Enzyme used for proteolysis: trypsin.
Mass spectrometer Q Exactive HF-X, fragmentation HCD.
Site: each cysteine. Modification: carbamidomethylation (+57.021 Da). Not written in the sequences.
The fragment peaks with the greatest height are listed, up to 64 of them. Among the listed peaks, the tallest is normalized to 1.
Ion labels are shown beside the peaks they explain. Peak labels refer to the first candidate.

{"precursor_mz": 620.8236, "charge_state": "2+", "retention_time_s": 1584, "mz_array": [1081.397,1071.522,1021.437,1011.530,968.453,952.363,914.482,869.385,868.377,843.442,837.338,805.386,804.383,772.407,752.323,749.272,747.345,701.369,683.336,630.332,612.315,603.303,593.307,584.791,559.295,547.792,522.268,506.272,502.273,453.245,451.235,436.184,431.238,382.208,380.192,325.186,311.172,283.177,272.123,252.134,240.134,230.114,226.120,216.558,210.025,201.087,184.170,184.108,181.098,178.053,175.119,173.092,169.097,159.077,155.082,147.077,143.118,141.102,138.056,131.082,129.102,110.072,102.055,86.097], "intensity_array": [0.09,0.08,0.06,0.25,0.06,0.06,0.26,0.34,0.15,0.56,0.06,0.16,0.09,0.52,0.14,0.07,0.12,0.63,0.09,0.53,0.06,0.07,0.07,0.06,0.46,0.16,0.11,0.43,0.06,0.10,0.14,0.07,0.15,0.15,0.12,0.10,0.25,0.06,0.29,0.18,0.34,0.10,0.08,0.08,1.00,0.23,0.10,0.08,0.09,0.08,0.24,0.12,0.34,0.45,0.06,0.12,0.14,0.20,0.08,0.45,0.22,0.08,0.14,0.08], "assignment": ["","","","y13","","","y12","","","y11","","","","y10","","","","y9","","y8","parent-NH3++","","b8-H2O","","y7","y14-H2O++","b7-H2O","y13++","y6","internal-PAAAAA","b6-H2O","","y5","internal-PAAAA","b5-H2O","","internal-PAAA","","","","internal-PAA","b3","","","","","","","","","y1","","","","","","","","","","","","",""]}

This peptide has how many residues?
Peptide length = 16 residues.

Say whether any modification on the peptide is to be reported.
The answer is no.

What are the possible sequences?
AGTPAAAAAGAGAGAR (prob. 98%)

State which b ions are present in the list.
b3.

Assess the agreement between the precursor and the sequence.
The calculated value is m/z 620.8233, and the resulting error is +0.5 ppm.

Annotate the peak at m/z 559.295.
Assignment for m/z 559.295: y7, i.e. the last 7 residues (GAGAGAR), charge 1+.